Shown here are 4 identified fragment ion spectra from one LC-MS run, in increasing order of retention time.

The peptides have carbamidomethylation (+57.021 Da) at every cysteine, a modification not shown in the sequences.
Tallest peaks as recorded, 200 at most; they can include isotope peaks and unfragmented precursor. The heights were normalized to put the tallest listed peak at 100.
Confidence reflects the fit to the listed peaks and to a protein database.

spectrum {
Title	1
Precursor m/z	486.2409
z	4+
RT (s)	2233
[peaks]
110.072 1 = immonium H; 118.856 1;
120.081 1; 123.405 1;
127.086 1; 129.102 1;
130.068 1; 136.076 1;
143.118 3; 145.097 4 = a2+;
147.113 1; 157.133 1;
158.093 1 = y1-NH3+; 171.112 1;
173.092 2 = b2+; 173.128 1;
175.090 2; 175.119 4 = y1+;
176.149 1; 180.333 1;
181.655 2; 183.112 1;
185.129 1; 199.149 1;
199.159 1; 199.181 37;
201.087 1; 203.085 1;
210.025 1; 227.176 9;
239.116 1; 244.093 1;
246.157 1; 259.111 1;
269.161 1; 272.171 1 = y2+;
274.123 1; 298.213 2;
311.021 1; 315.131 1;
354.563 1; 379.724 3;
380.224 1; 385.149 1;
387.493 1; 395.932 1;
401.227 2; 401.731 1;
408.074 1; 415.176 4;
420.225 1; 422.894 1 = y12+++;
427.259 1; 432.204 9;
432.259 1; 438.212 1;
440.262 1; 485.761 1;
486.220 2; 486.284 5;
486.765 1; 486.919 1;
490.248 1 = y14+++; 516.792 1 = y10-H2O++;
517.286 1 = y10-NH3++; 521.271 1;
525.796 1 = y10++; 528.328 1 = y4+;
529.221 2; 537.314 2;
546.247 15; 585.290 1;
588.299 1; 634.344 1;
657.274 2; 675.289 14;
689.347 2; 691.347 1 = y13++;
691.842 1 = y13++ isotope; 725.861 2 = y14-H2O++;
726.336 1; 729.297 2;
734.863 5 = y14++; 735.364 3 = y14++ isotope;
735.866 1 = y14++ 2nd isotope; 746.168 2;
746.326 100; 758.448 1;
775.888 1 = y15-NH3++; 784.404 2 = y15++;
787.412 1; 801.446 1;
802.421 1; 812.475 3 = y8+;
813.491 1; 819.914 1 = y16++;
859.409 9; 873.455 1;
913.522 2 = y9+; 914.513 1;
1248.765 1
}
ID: TAMAVSDDTHTGGAVQKPR, 0.90

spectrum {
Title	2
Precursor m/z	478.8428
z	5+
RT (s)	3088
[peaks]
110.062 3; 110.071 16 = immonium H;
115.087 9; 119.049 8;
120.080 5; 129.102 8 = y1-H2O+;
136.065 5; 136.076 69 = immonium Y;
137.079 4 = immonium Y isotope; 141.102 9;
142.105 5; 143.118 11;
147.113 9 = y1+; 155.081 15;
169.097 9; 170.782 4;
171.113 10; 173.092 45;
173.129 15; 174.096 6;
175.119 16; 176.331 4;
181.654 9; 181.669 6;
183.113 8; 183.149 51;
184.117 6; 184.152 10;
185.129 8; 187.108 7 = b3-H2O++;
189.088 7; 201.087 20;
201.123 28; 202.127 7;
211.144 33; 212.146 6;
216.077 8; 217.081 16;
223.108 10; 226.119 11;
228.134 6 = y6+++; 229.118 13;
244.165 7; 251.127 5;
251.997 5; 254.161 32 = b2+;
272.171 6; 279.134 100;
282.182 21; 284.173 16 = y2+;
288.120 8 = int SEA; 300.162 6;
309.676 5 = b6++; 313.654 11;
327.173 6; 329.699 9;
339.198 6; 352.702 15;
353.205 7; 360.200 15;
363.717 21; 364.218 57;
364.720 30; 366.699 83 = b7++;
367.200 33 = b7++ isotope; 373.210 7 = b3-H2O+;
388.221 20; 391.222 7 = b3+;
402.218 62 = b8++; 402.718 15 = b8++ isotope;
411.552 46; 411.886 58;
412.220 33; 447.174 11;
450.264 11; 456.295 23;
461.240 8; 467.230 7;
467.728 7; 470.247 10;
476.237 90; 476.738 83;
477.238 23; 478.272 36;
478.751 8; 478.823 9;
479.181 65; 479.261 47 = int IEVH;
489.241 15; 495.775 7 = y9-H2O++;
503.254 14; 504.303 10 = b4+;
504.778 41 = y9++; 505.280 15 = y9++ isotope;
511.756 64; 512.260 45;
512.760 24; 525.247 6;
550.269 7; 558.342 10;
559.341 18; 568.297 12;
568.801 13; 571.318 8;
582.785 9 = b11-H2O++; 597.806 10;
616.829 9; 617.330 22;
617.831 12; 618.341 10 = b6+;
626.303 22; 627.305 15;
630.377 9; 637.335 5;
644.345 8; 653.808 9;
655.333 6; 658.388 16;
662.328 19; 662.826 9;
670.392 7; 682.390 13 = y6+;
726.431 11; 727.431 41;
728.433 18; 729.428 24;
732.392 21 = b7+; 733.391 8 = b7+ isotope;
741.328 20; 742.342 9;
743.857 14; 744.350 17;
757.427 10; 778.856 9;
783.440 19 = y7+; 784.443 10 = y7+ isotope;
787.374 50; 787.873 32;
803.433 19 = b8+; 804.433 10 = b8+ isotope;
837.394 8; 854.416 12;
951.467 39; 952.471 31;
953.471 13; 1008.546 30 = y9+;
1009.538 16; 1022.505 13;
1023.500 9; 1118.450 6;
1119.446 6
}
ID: RPHIGGNAYSEAEPQTGIEVHK, 0.99

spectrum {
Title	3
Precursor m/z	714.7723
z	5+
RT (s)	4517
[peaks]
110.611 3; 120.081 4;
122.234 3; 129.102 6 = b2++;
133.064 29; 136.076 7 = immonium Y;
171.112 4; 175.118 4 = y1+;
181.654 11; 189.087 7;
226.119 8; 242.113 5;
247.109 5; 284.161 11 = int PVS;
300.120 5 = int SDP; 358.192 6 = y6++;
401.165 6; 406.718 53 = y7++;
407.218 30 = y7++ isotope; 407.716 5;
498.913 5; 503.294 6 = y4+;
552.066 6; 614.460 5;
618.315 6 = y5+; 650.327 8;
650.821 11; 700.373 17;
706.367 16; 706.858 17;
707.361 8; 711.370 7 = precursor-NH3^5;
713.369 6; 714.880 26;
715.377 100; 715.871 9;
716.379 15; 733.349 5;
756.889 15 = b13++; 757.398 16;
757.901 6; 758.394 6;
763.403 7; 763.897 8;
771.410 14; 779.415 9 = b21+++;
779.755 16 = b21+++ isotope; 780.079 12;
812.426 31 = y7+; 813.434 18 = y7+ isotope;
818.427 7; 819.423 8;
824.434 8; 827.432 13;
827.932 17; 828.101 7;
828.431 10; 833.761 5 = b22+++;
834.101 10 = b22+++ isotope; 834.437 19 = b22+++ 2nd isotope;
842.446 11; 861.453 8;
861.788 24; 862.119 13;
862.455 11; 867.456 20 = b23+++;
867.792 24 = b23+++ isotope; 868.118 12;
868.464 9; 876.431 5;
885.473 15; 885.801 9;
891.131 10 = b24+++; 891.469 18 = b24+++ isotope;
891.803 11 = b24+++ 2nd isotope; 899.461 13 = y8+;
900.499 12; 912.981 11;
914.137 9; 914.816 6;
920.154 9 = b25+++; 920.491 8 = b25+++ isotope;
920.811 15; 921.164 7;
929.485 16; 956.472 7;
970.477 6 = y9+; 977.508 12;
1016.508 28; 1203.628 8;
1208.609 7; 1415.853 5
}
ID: KKWELDGRPLSSDPVSRPVTSYTASPPDNTIR, 0.90

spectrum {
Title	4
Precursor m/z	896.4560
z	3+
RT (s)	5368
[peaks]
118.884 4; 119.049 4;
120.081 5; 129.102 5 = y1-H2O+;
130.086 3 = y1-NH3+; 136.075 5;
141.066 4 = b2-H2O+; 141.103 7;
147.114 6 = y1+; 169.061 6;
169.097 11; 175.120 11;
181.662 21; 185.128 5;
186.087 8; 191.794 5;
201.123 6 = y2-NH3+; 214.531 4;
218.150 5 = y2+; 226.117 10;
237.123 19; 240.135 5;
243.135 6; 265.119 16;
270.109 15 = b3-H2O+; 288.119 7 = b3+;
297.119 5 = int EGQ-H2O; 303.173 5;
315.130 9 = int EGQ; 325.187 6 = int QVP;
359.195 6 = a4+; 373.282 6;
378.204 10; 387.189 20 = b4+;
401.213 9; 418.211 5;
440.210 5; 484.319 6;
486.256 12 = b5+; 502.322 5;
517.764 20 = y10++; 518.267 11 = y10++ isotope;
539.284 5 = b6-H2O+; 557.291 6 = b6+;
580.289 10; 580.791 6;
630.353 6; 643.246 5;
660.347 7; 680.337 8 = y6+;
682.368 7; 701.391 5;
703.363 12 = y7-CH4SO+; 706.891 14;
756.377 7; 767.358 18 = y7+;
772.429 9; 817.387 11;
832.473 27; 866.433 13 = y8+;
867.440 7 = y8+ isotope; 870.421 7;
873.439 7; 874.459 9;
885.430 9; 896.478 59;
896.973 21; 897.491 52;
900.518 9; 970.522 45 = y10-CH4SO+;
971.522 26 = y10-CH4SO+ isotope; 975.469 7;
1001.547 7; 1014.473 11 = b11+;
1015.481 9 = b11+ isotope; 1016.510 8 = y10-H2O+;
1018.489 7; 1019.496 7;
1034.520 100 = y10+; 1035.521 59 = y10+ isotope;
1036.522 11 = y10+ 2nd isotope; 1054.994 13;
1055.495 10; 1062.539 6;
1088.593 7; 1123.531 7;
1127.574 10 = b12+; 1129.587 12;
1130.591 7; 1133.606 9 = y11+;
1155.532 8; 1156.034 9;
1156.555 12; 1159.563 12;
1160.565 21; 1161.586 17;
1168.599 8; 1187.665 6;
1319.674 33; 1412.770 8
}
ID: ASEVVANGSAQLLEGQVPAVSTM(+15.99)VDAK, 0.99
Another precursor seems to contribute: TYLAMCSVEGGM(+15.99)EIEEVAATKPER [z=3] - y1+ at 175.120 | b2+ at 265.119 | b3+ at 378.204 | y3+ at 401.213 | y6+ at 701.391 | y7+ at 772.429 | y10+ at 1129.587

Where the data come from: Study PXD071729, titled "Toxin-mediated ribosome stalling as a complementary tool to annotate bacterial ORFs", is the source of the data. The sample under study is from Mycobacterium tuberculosis H37Rv. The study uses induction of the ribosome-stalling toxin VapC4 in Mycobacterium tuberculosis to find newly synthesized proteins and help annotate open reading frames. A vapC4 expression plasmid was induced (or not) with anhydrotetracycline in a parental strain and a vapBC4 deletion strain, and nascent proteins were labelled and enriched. Cleavage enzyme: trypsin. Spectra were acquired on Orbitrap Eclipse.